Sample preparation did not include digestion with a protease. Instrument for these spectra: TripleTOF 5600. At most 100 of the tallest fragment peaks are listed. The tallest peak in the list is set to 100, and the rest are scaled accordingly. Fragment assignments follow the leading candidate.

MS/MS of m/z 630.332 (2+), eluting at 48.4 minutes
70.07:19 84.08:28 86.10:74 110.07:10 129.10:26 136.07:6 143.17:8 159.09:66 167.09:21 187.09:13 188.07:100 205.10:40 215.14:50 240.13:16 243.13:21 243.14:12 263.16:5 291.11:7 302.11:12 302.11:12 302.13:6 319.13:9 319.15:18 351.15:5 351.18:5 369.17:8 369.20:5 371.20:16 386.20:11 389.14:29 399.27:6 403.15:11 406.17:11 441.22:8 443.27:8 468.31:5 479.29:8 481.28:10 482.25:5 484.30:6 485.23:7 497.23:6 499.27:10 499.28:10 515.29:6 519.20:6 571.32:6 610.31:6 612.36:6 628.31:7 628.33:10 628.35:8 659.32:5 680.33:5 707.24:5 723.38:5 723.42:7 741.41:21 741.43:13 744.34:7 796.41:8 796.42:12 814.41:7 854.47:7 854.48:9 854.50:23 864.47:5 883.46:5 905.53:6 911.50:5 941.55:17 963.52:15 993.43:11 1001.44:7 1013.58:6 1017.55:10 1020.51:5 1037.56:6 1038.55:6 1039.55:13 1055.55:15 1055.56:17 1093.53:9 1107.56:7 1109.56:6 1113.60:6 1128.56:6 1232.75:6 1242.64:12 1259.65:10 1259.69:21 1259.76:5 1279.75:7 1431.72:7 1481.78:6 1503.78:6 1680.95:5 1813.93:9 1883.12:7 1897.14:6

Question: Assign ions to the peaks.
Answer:
205.10  y1 +W
319.13  y2 +N
406.17  y3 +S
1017.55  y8
243.13  b2 +LE
371.20  b3 +Q
499.28  b4 +K
628.33  b5 +E
741.41  b6 +L
854.50  b7 +L
1055.56  b9 +SN
187.09  y1-H2O
302.11  y2-NH3
389.14  y3-NH3
744.34  y6-NH3
1128.56  y9-H2O
481.28  b4-H2O
610.31  b5-H2O
1037.56  b9-H2O
1038.55  b9-NH3
215.14  a2
1259.65  prec
386.20  int. EQK
86.10  Imm-L/I
159.09  Imm-W

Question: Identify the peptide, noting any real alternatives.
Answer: LEQKELLSNW
Reliability: 99%

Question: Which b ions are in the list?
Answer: b2, b3, b4, b5, b6, b7 and b9.

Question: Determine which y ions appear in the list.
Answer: y1, y2, y3 and y8.

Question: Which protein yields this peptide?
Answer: Nuclear pore complex protein Nup85 (NUP85, Q9BW27), residues 295 to 304.

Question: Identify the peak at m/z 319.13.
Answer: The peak at m/z 319.13 comes from y2, that is, the last 2 residues (NW), charge 1+.